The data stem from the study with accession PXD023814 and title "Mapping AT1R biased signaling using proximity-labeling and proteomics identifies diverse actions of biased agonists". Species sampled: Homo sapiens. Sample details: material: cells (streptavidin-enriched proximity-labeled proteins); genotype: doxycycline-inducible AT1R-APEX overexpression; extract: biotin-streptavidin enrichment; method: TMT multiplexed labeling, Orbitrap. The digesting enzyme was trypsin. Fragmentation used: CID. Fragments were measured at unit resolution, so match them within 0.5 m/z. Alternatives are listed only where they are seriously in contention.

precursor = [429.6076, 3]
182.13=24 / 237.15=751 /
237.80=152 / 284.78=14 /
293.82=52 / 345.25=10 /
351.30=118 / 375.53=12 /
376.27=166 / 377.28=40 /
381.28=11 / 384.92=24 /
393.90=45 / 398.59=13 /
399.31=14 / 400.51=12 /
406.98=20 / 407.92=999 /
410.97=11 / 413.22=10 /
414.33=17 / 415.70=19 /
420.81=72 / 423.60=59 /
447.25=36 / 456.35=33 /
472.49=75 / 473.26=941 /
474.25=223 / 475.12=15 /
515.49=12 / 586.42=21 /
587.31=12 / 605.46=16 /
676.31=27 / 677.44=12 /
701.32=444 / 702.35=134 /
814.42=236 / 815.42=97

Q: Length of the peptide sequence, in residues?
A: 8 amino acid residues.

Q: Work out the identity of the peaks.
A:
376.27,y1+
473.26,y2+
237.15,y2++
814.42,b6+
407.92,b6++
447.25,b7-H2O++
351.30,y4++ or b5++
701.32,b5+ or y4+
423.60,precursor-H2O+++
377.28,y1+ isotope
474.25,y2+ isotope
815.42,b6+ isotope

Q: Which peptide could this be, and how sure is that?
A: [TMT6plex]-ALTADLPK[TMT6plex]
Probability: 0.99

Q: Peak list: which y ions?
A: y1 and y2.